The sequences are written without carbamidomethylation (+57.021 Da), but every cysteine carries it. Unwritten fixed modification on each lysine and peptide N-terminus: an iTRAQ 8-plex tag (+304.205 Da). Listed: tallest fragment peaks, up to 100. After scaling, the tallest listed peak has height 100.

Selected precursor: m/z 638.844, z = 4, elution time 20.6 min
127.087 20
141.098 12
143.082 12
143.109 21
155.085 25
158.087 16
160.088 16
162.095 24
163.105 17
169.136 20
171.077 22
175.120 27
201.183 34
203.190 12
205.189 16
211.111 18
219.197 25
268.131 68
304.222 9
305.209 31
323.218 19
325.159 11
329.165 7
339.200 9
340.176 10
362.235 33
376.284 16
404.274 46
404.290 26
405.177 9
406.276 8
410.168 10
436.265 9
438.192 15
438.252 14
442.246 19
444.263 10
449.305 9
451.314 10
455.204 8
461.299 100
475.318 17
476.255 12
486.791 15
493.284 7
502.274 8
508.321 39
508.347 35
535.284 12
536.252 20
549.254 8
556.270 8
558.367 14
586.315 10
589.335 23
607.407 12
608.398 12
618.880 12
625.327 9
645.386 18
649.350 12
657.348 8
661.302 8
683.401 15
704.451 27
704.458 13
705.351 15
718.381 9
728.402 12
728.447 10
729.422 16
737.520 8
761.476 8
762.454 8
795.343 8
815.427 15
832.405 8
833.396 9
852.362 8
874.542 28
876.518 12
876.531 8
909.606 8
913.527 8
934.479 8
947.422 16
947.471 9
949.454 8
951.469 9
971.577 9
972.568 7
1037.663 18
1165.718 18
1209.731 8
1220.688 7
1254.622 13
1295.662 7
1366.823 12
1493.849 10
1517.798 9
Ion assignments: {"175.120": "y1 +R", "476.255": "y4 +ATE", "589.335": "y5 +L", "718.381": "y6 +E", "832.405": "y7 +N", "737.520": "b1 +K", "909.606": "b3 +AT", "1037.663": "b4 +Q", "1165.718": "b5 +Q", "618.880": "b6 2+ +A", "683.401": "b7 2+ +E", "1493.849": "b8 +Q"}
Ranking:
1. KATQQAEQLNNELATER 0.90
Calculated monoisotopic mass: 2551.3816 Da
Intensity explained: 11%
Species: Felis catus
Precursor neutral mass: 2551.347 Da

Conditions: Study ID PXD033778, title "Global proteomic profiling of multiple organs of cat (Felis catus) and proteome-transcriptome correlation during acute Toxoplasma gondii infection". The sample was obtained from Felis catus. Conditions of this sample: time: 7 days post-infection. Proteins were subjected to digestion with trypsin. Data acquired on TripleTOF 5600.